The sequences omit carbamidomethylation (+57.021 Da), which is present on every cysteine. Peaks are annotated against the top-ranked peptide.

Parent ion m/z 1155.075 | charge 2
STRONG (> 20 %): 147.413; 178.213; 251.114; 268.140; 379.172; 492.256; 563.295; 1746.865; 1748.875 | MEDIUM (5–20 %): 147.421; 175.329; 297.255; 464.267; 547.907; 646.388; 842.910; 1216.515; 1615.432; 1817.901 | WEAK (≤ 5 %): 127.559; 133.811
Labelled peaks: 379.172 b(3) | 492.256 b(4) | 563.295 b(5) | 1746.865 y(16) | 251.114 b(2) | 1817.901 y(17) | 646.388 y(6)
Best candidate: (ac)-AHQLAPSVNCSLDDIDLSALK (90%)
Chemical formula: C98H161N27O35S
Theoretical neutral mass: 2308.1369 Da
Explained intensity: 69%
Bonds covered: 5 of 20
Observed mass: 2308.135 Da
Order not fixed by the main ion series: A1-H2, P6-I15, D16-K21

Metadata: Species listed for the study: Spodoptera frugiperda and Trichoplusia ni. Peptides were generated by digestion with trypsin. The software merged each recognised isotope cluster into one peak at charge 1.